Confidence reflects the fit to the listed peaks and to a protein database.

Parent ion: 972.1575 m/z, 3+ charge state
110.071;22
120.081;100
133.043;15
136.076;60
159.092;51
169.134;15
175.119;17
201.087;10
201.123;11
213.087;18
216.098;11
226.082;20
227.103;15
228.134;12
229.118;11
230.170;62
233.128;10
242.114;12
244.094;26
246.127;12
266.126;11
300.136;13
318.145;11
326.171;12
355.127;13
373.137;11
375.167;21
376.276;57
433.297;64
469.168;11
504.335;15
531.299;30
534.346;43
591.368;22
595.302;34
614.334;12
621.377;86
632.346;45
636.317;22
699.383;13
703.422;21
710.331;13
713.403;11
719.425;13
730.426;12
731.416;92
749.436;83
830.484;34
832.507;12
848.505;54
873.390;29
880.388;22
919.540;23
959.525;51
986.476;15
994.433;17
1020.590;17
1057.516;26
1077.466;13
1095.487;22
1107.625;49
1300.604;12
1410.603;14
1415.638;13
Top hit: ENENSSPVAGAFGVFSTISTAVQSTGK(+229.16) [0.90]
Elemental formula: C123[13C]4H201N32[15N]O45
Theoretical neutral mass: 2913.4559 Da
Precursor mass error: -1.8 ppm
Bonds covered: 11 of 26
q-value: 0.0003
Protein match: Protein FAM114A2 (FAM114A2, Q9NRY5)
Protein positions: 141-167
Assigned peaks: 120.081: imm(F) | 201.123: internal IS | 216.098: a2 | 226.082: b2-H2O | 228.134: internal VQ | 230.170: whole tag | 244.094: b2 | 355.127: b3-H2O | 373.137: b3 | 376.276: y1 | 433.297: y2 | 469.168: b4-H2O | 534.346: y3 | 621.377: y4 | 749.436: y5 | 848.505: y6 | 919.540: y7 | 1020.590: y8 | 1107.625: y9

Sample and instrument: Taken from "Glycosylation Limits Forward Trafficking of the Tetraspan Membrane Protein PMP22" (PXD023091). Derived from Homo sapiens. HEK293 cells transfected with myc-PMP22 variants; anti-myc co-IP from CHAPS lysates, chloroform/methanol precipitation, trypsin digestion, TMT 6-plex labelling; MudPIT LC-MS/MS on Q Exactive HF or Exploris 480, DDA HCD. Sample conditions: strain: HEK293; material: cell lysate; treatment: anti-myc co-immunoprecipitation (PMP22 bait); extract: anti-myc immunoprecipitate; method: TMT 6-plex, MudPIT LC-MS/MS. Peptides were produced with trypsin as the protease. Precursor fragmentation: HCD.